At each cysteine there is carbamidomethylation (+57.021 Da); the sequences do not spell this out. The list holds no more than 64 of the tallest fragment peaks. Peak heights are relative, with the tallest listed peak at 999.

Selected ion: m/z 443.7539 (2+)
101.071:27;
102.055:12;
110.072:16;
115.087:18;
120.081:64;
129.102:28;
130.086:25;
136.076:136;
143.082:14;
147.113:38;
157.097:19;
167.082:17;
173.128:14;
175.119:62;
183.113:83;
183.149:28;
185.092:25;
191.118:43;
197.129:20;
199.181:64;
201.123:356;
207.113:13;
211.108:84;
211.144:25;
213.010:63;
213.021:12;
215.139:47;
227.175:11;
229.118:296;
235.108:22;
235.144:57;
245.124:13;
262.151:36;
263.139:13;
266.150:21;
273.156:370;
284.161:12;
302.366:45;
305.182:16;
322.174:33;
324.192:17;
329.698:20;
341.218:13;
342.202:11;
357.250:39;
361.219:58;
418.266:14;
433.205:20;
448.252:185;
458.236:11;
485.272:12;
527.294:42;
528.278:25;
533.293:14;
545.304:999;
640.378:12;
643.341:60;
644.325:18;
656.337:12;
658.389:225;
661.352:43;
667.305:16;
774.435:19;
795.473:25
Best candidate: EVLPSVSR
Confidence: 0.99
PTMs: none
Elemental formula: C38H67N11O13
Calculated mass: 885.4920 Da
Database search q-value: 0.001
Measured neutral mass: 885.493 Da
Order taken from the database: E1-V2
Fragment matches: 545.304 is y5 | 273.156 is y5^2+ | 201.123 is a2 | 229.118 is b2 | 658.389 is y6 | 448.252 is y4 | 211.108 is b2-H2O | 175.119 is y1 | 361.219 is y3 | 527.294 is y5-H2O | 262.151 is y2 | 183.149 is internal-LP-CO | 528.278 is y5-NH3 | 211.144 is internal-LP | 185.092 is internal-PS | 266.150 is internal-PSV-H2O | 329.698 is y6^2+ | 157.097 is internal-PS-CO | 167.082 is internal-PS-H2O | 324.192 is b3-H2O | 245.124 is y2-NH3 | 284.161 is internal-PSV | 102.055 is a1 | 640.378 is y6-H2O | 342.202 is b3

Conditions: Material from Legionella pneumophila was analysed. Sucrose gradient membrane fractionation into 12 fractions, optional 8 M urea extraction, SDS-PAGE, in-gel trypsin/chymotrypsin digestion; Easy-nLC 1200 reversed phase 57 or 87 min gradient, Q Exactive HF data-dependent HCD. The digesting enzyme was trypsin. Dissociation method: HCD.